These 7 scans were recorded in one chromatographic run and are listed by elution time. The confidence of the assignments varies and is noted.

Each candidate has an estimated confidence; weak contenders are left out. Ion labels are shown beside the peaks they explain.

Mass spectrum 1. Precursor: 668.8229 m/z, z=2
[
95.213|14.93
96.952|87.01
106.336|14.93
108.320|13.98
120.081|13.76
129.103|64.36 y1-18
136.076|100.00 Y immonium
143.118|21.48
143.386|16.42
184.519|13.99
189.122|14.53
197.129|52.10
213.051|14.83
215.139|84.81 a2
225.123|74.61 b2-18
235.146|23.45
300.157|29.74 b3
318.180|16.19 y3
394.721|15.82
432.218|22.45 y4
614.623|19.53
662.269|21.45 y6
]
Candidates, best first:
1. ELGLYVDDNGNK, probability 80%

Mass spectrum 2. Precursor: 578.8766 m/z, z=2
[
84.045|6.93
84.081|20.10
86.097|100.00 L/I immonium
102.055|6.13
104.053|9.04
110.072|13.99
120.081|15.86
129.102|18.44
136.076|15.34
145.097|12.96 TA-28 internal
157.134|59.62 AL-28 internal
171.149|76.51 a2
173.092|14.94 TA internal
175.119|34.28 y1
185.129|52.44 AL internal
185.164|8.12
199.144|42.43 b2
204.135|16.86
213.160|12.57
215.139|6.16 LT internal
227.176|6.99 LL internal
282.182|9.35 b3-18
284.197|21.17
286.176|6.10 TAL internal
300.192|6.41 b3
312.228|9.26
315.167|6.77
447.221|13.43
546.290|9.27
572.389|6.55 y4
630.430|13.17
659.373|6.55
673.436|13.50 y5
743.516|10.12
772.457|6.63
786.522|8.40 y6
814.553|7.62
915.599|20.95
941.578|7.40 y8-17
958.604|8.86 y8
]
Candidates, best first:
1. VVTALTLLK[+43.0058]R, probability 90%
Precursor mass error: +4.1 ppm | Backbone bonds with an ion: 6 of 9

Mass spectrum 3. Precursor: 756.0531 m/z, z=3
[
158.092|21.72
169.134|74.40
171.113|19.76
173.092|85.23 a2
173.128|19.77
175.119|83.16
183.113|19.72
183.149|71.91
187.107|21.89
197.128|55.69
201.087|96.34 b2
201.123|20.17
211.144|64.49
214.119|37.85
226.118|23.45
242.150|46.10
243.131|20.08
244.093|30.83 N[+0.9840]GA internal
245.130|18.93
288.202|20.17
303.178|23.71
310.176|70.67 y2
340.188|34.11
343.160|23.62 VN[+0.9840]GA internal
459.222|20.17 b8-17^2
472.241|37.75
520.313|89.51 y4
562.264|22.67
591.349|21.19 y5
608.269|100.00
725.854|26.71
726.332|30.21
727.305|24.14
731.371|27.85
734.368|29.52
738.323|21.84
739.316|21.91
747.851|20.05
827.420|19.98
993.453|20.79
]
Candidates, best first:
1. AEFPVFDKVDVN[+0.9840]GANAAPIYK, probability 40%
2. AEFPVFDKVDVNGAN[+0.9840]AAPIYK, probability 5%
The fragments leave the site open.

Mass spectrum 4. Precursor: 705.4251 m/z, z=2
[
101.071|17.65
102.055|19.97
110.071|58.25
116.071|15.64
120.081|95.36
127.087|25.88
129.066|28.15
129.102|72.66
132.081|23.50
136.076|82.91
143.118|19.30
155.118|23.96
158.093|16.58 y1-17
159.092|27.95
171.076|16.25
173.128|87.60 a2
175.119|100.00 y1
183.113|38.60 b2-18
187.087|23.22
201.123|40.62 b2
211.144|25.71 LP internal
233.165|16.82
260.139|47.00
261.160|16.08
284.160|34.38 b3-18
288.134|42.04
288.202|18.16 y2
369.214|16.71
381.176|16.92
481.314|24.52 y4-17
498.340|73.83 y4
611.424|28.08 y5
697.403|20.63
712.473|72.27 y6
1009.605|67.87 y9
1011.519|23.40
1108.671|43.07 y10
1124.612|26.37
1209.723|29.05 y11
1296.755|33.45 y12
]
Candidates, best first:
1. ISTVN[-17.0265]SLTLPILR, probability 70%

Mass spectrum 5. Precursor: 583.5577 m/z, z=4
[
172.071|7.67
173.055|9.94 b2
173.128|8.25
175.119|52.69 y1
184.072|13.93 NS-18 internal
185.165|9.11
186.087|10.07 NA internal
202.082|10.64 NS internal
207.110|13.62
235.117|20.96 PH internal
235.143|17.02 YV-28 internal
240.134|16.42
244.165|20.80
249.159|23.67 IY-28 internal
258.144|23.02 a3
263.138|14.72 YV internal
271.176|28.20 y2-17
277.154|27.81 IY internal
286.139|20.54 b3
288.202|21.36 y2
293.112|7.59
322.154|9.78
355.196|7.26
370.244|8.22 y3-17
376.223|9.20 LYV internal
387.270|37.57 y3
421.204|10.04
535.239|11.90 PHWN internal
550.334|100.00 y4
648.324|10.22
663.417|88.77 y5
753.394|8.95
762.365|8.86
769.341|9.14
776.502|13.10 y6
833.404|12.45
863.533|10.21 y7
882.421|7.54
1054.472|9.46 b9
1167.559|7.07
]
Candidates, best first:
1. N[+0.9840]GIYAPHWNNNANSLLYVIR at M+1, probability 85%
Backbone bonds with an ion: 10 of 19

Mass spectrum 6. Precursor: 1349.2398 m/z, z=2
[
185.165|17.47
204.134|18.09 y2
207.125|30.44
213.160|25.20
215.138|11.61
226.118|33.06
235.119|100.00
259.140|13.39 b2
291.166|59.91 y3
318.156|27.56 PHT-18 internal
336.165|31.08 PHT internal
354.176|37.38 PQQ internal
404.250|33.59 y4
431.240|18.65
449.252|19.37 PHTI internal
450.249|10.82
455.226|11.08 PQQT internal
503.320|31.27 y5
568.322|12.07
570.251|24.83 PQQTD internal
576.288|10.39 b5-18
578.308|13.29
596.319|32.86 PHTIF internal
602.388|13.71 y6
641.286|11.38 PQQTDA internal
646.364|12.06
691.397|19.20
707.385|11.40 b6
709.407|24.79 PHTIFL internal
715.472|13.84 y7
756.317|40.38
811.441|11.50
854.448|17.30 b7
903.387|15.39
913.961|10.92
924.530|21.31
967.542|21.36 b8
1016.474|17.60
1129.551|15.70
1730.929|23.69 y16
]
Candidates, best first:
1. SK[+43.0058]PHTIFLPQQTDADFILVVLSGK, probability 35%

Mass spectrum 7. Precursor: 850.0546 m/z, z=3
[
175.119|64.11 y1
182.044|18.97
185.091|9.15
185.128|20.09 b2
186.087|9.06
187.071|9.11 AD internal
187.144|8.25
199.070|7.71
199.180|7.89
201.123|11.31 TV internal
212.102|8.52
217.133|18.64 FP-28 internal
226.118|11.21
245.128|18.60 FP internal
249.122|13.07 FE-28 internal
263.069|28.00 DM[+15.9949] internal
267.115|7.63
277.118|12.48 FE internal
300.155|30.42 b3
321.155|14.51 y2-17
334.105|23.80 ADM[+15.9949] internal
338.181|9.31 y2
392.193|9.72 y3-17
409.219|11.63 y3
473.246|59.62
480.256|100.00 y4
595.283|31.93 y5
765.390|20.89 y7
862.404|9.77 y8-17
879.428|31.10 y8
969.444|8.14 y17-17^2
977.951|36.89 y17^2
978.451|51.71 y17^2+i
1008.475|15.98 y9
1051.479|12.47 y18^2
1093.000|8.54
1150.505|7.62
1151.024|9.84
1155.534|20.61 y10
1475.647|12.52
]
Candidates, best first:
1. IADM[+15.9949]FPFFEGTVFENGIDAAYR and a sodium ion in place of a proton (+21.982 Da), position not fixed by the fragments, probability 90%

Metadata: Enzyme: trypsin. Fragmentation method: HCD.